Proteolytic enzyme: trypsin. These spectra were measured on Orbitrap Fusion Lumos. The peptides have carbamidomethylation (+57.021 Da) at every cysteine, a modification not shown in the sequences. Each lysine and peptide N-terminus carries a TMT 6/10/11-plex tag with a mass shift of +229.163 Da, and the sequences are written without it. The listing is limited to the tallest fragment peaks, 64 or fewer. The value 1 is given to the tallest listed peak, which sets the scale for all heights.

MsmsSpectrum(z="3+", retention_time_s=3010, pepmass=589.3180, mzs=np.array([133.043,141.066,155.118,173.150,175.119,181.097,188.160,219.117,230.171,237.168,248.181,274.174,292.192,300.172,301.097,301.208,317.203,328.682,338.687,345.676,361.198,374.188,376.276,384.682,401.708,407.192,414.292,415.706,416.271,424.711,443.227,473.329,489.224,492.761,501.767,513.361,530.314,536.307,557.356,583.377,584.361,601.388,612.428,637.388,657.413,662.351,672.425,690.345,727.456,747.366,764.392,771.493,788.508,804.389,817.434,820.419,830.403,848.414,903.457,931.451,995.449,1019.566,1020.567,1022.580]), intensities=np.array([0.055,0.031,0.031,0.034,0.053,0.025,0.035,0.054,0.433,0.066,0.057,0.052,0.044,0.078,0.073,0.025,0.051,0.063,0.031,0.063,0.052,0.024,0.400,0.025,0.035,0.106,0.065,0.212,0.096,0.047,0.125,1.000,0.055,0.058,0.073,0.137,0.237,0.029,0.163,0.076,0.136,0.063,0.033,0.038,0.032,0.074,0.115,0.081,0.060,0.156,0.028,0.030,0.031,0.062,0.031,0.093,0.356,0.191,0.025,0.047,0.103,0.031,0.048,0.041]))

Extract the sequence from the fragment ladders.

Charge 3+ and m/z 589.3180 put the neutral mass of the precursor at 1764.932 Da.

y series, read from the C-terminus, beginning at water plus a proton (19.018):
y1 376.276: +357.258 = K(+229.16)
y2 473.329: +97.053 = P
y3 601.388: +128.059 = Q
y4 672.425: +71.037 = A
y5 771.493: +99.068 = V
The gap from the last y ion to the whole peptide (MH+) is 994.45, which corresponds to residues left unassigned

Take a proton (1.007) as the start and read the b series from the N-terminus:
b1 317.203: +316.196 = S with the terminal +229.16
b2 416.271: +99.068 = V
b3 530.314: +114.043 = N
b4 690.345: +160.031 = C(+57.02)
b5 747.366: +57.021 = G
b6 848.414: +101.048 = T
b7 995.449: +147.035 = M(+15.99)

The spectrum is assigned to SVNCGTM[+15.9949]VAQPK, calculated mass 1764.927 Da.

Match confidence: high
Fragment assignments: Imm-C(cam) at 133.043 | cleaved tag at 230.171 | y2^2 at 237.168 | b1 at 317.203 | y1 at 376.276 | b2 at 416.271 | y2 at 473.329 | b3 at 530.314 | y3-H2O at 583.377 | y3-NH3 at 584.361 | y3 at 601.388 | a4 at 662.351 | y4 at 672.425 | b4 at 690.345 | b5 at 747.366 | y5 at 771.493 | a6 at 820.419 | b6-H2O at 830.403 | b6 at 848.414 | b7-CH4SO at 931.451 | b7 at 995.449